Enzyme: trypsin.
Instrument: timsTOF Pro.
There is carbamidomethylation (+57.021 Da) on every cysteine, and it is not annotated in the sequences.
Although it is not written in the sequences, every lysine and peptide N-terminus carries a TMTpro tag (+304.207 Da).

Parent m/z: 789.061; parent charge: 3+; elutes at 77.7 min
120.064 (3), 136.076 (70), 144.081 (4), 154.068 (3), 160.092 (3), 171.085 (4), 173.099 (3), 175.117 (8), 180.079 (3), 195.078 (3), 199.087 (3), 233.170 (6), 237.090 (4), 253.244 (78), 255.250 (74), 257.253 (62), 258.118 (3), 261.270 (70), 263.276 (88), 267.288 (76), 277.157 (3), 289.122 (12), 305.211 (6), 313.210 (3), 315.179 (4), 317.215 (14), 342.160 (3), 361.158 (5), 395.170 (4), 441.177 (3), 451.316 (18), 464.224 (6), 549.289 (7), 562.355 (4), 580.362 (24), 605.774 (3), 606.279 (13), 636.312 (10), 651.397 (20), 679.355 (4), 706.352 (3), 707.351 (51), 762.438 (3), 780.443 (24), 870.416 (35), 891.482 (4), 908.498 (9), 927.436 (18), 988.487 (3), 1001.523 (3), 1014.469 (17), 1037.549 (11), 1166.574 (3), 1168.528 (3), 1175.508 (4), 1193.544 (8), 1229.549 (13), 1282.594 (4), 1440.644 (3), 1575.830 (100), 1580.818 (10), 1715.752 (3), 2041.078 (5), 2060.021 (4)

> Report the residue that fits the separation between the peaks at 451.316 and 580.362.
The gap comes to 129.046. The residue that fits is glutamate (E), residue mass 129.043.

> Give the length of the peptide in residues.
It has 16 residues.

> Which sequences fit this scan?
- EDSAYGSQSVEQEAEK (99%)

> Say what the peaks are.
136.076 is imm Y | 305.211 is whole tag | 451.316 is y1 | 549.289 is b2 | 562.355 is y2-H2O | 580.362 is y2 | 636.312 is b3 | 651.397 is y3 | 679.355 is a4 | 707.351 is b4 | 762.438 is y4-H2O | 780.443 is y4 | 870.416 is b5 | 891.482 is y5-NH3 | 908.498 is y5 | 927.436 is b6 | 1014.469 is b7 | 1037.549 is y6 | 1229.549 is b9 | 1440.644 is b11-NH3

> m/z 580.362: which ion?
You are looking at y2 at m/z 580.362, which corresponds to the last 2 residues (EK), charge 1+.